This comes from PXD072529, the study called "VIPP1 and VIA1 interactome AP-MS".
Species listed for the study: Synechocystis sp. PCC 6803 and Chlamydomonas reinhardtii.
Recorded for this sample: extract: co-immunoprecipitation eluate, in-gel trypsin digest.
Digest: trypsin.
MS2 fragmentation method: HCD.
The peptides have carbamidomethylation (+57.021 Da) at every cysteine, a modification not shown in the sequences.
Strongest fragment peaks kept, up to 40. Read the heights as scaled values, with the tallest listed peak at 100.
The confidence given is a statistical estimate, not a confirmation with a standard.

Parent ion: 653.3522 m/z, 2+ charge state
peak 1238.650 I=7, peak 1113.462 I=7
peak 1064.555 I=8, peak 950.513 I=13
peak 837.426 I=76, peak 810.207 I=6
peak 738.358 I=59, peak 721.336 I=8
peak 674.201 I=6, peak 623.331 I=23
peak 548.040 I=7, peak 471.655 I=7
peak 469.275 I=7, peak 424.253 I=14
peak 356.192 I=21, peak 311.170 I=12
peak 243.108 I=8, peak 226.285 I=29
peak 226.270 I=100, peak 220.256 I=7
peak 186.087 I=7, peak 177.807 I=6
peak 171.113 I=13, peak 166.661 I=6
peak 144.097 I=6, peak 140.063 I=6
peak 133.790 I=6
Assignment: LGANIVN[+0.9840]GLFMR (firm, 99%)
Mods: deamidation on N7
Calculated mass: 1304.6911 Da
Matched intensity: 51%
Bond coverage: 6 of 11
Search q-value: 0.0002
Source protein: Geranylgeranyl diphosphate reductase, chloroplastic (CHLRE_01g050950v5, A8HNE8)
Taxon: Chlamydomonas reinhardtii
Precursor neutral mass: 1304.690 Da
Identified fragments:
171.113,b2+
186.087,AN internal
243.108,GAN internal
356.192,b4+
469.275,b5+
623.331,y5+
721.336,y6-NH3+
738.358,y6+
837.426,y7+
950.513,y8+
1064.555,y9+